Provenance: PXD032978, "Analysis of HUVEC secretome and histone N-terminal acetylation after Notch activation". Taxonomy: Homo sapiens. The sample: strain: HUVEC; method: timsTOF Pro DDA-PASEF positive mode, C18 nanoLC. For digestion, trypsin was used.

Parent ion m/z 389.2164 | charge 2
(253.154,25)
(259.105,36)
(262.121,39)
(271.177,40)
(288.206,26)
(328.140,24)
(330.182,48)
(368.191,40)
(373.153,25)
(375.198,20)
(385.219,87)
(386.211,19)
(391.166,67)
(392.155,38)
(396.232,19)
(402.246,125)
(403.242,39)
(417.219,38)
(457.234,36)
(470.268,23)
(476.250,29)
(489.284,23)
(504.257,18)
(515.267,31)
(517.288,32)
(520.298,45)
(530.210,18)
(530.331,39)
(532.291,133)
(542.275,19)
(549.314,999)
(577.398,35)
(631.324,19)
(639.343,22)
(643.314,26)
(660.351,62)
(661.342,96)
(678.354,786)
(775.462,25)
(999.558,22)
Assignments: 375.198: y3; 385.219: b4-H2O; 403.242: b4; 504.257: y4-H2O; 631.324: b6; 661.342: y6-NH3; 678.354: y6
Proposed peptides: {"VGVFNNK": 0.55}
Precursor neutral mass: 776.418 Da